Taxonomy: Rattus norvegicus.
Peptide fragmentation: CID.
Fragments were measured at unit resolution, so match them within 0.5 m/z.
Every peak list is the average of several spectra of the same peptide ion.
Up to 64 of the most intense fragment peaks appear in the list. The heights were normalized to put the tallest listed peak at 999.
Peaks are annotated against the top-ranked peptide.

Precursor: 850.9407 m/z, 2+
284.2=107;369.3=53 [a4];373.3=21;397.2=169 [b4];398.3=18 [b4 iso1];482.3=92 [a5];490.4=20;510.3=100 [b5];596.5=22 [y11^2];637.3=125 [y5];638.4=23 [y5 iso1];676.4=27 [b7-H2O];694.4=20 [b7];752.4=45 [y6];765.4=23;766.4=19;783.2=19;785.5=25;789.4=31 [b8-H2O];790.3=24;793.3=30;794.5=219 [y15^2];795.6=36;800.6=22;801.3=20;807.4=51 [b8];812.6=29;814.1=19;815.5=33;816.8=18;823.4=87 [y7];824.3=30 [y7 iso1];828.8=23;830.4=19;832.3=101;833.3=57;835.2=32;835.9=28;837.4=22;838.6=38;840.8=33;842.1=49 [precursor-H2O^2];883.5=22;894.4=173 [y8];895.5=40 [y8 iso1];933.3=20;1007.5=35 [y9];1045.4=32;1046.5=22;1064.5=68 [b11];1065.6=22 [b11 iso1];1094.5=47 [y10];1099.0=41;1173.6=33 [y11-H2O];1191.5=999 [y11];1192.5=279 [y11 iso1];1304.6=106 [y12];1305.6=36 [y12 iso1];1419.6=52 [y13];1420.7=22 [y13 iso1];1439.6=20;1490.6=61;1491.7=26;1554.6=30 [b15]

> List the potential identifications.
IPADLPSIAADFVEDK
Match probability: 99%

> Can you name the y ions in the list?
y5, y6, y7, y8, y9, y10, y11, y12, y13 and y15.

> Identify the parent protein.
Albumin (Alb, P02770), residues 322 to 337.

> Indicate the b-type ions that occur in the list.
b4, b5, b7, b8, b11 and b15.